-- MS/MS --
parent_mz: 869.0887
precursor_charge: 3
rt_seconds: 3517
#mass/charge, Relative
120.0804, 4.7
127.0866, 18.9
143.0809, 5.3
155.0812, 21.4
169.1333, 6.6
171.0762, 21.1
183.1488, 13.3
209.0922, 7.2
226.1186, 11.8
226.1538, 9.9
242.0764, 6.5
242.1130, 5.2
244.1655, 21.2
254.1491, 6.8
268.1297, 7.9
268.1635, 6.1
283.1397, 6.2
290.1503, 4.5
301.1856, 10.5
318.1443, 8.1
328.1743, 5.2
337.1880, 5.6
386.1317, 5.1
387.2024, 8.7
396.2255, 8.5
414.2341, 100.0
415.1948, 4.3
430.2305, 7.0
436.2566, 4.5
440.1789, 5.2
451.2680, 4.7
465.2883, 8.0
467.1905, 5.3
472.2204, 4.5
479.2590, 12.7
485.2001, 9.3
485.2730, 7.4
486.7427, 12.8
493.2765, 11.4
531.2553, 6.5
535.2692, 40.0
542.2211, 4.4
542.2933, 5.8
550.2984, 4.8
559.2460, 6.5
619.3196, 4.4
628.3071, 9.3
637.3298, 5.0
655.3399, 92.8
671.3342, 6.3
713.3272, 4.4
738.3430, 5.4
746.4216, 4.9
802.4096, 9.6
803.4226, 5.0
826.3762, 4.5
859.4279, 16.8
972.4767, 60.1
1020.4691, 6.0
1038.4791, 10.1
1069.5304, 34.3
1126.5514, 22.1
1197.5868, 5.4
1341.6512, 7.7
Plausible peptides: {"GSDGSVGPVGPAGP[Oxidation]IGSAGPP[Oxidation]GFP[Oxidation]GAP[Oxidation]GPK": "35%"}
Peak identities: immonium F = 120.0804 | internal GP-CO = 127.0866 | internal GP[Oxidation]-CO = 143.0809 | internal GP = 155.0812 | internal GP[Oxidation] = 171.0762 | internal GPA = 226.1186 | y2-H2O = 226.1538 | b3-H2O = 242.0764 | internal AGP[Oxidation] = 242.1130 | y2 = 244.1655 | internal VGP = 254.1491 | internal GPP[Oxidation] = 268.1297 | internal GPAG = 283.1397 | y3 = 301.1856 | internal P[Oxidation]GF = 318.1443 | y7++ = 328.1743 | b5-H2O = 386.1317 | y4-H2O = 396.2255 | y4 = 414.2341 | internal PP[Oxidation]GF = 415.1948 | internal PVGPAG = 479.2590 | b6-H2O = 485.2001 | y5 = 485.2730 | y10++ = 486.7427 | y11++ = 535.2692 | b7-H2O = 542.2211 | y6 = 542.2933 | y7 = 655.3399 | b9-H2O = 738.3430 | y8 = 802.4096 | y9 = 859.4279 | y10 = 972.4767 | b13-H2O = 1020.4691 | b13 = 1038.4791 | y11 = 1069.5304 | y12 = 1126.5514 | y13 = 1197.5868 | y15 = 1341.6512

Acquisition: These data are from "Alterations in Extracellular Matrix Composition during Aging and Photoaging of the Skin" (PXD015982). Species of origin: Homo sapiens. The sample: material: skin, inner arm (sun-protected); extract: insoluble ECM fraction (CNBr digest). Digestion protease: trypsin. MS used: LTQ Orbitrap Velos.